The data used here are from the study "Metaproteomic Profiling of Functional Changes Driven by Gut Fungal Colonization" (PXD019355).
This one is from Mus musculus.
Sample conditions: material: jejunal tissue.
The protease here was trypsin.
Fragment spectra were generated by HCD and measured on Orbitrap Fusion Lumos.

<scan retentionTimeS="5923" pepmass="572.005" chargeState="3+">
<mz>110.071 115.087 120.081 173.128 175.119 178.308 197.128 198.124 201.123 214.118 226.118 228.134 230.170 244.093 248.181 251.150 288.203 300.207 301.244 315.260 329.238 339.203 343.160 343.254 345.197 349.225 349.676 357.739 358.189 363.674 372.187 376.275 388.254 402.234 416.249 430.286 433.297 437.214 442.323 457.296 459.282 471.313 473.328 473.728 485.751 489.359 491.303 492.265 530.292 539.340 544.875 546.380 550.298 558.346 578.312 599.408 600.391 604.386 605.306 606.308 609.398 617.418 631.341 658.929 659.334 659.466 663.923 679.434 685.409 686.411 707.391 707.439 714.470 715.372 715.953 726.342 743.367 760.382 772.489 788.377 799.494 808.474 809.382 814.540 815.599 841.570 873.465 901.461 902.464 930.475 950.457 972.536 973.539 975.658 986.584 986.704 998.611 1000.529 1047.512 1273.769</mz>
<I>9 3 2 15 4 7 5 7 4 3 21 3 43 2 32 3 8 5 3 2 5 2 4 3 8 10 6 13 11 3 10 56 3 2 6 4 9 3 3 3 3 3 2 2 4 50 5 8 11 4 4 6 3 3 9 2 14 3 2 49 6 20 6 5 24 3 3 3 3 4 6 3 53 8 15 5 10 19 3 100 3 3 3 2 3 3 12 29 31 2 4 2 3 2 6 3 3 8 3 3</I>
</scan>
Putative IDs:
1. [TMT6plex]-WNEEIVPQIK[TMT6plex] | 99%
Formula: C74[13C]8H130N16[15N]2O21; Share of listed intensity explained: 57%; Bond coverage: 9 of 9
Peak assignments: 197.128 int VP, 198.124 int PQ-CO, 226.118 int PQ, 230.170 intact tag, 244.093 int NE, 339.203 int PQI, 349.225 y4-NH3^2+, 357.739 y4^2+, 376.275 y1, 388.254 a1, 416.249 b1, 489.359 y2, 530.292 b2, 599.408 y3-H2O, 600.391 y3-NH3, 617.418 y3, 631.341 a3, 659.334 b3, 714.470 y4, 760.382 a4, 788.377 b4, 873.465 a5, 901.461 b5, 902.464 b5 iso1, 972.536 a6, 1000.529 b6